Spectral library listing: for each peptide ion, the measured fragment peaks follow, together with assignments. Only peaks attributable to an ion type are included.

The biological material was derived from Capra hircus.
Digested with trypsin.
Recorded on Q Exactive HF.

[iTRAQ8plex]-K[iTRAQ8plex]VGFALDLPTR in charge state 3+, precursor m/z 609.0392
112.087 8 immonium R-NH3
158.093 11 y1-NH3
175.119 65 y1
356.196 24 y3-NH3
369.256 57 b1(2+)
373.220 24 y3
418.791 17 b2(2+)
447.301 10 b3(2+)
469.281 10 y4-NH3
486.305 100 y4
556.356 17 b5(2+)
670.404 29 b7(2+)
785.457 14 y7
989.537 31 y9
1088.605 12 y10
Posterior probability: 0.99

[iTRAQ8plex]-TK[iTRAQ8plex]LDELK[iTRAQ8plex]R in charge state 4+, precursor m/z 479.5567
102.055 19 immonium E
112.087 23 immonium R-NH3
158.093 17 y1-NH3
175.119 100 y1
305.209 30 cleaved tag
360.755 22 y3(2+)
406.258 16 b1
416.269 11 y4-H2O(2+)
419.780 41 b2(2+)
425.276 78 y4(2+)
482.795 9 y5(2+)
533.836 46 b4(2+)
539.330 15 y6(2+)
581.034 10 b7(3+)
598.357 17 b5(2+)
849.542 13 y4
964.566 8 y5
Posterior probability: 0.99

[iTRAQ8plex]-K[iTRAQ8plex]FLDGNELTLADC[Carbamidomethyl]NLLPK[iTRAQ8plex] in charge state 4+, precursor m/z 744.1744
133.043 11 immonium C(cam)
187.071 3 internal-AD
274.687 30 y2(2+)
275.082 10 internal-C[Carbamidomethyl]N
276.064 6 internal-DC[Carbamidomethyl]
300.155 3 internal-LAD
305.208 8 cleaved tag
369.258 9 b1(2+)
388.165 3 internal-C[Carbamidomethyl]NL
390.108 5 internal-DC[Carbamidomethyl]N
442.791 9 b2(2+)
451.315 26 y1
499.333 11 b3(2+)
548.367 100 y2
556.846 30 b4(2+)
585.356 4 b5(2+)
642.380 18 b6(2+)
661.450 10 y3
697.894 3 b7-H2O(2+)
698.387 3 b7-NH3(2+)
706.900 72 b7(2+)
737.505 7 b1
763.441 37 b8(2+)
804.960 66 b9-H2O(2+)
813.966 33 b9(2+)
861.501 8 b10-H2O(2+)
870.508 8 b10(2+)
963.542 9 b12(2+)
1112.680 6 b4
Posterior probability: 0.99

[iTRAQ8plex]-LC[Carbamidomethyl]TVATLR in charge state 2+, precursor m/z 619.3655
112.088 11 immonium R-NH3
133.043 10 immonium C(cam)
158.093 20 y1-NH3
175.119 100 y1
271.177 11 y2-NH3
288.202 13 y2
305.209 41 cleaved tag
389.251 11 y3
418.295 87 b1
460.293 13 y4
559.354 16 y5
660.411 25 y6
679.367 20 b3
760.419 14 b4-H2O
778.441 14 b4
820.431 44 y7
Posterior probability: 0.99

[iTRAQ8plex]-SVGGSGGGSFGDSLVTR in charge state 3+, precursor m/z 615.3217
127.050 8 internal-GS-H2O
145.061 11 internal-GS
158.092 6 y1-NH3
172.073 6 internal-GGG
173.129 6 internal-SL-CO
175.119 30 y1
184.072 19 internal-GGS-H2O
201.123 10 internal-SL
202.082 10 internal-GGS
205.097 5 internal-FG
259.104 7 internal-GGSG
259.141 16 y2-NH3
260.087 9 internal-GDS
276.167 18 y2
358.209 5 y3-NH3
373.171 5 internal-GDSL
392.240 51 b1
463.311 10 a2
473.298 16 b2-H2O
488.320 13 y4
491.308 26 b2
548.329 21 b3
575.351 65 y5
605.351 27 b4
664.393 7 a5
674.369 6 b5-H2O
690.378 26 y6
692.382 13 b5
729.392 7 y7-H2O
730.379 5 y7-NH3
747.399 100 y7
806.423 11 b7
863.445 19 b8
894.470 30 y8
922.479 8 parent(2+)
932.472 18 b9-H2O
950.472 11 b9
981.498 9 y9
1038.526 7 y10
1095.544 6 y11
Posterior probability: 0.99

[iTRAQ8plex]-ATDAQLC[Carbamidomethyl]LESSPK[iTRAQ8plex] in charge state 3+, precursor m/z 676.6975
101.071 24 immonium Q
102.055 35 immonium E
133.043 41 immonium C(cam)
274.688 30 y2(2+)
305.209 92 cleaved tag
376.245 46 b1
451.315 100 y1
548.372 67 y2
592.323 74 b3
663.354 50 b4
791.409 100 b5
904.499 40 b6
Posterior probability: 0.99